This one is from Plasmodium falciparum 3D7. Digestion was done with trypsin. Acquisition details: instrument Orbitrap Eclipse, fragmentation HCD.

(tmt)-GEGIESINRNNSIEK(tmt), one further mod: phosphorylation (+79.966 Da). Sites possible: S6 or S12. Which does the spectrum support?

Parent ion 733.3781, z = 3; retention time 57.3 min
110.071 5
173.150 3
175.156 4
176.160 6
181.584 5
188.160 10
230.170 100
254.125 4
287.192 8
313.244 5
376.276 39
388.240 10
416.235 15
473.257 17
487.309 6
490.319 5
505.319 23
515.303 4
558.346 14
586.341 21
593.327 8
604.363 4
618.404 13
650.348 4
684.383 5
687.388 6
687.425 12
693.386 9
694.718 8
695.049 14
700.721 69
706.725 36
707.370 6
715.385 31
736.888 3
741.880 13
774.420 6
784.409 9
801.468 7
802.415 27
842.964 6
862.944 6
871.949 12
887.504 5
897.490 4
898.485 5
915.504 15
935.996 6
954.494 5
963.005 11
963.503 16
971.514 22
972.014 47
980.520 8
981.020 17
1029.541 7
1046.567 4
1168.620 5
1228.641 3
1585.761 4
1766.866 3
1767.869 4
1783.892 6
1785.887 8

The peptide is (tmt)-GEGIESINRNNS(ph)IEK(tmt); the site is S12. There is a fit between b11^2 at 707.370, b6 at 802.415 and b8 at 1029.541 and S12, and none between b11^2 at 707.370, b6 at 802.415 and b8 at 1029.541 and S6.

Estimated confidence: 99%
Labelled peaks: y1 376.276; y2 505.319; y3 618.404; b1 287.192; b2 416.235; b3 473.257; b4 586.341; b5 715.385; b6 802.415; b7 915.504; b8 1029.541; b9^2 593.327; b10^2 650.348; b11^2 707.370; y2-H2O 487.309; y4-H3PO4 687.425; y5-H3PO4 801.468; y10-H3PO4^2 693.386; y13-H3PO4^2 842.964; b6-H2O 784.409; b7-H2O 897.490; b9-NH3 1168.620; b12-H3PO4^2 741.880; b14-H3PO4^2 862.944; a2 388.240; a4 558.346; a5 687.388; a6 774.420; a7 887.504; precursor-H3PO4^3 700.721; intact tag 230.170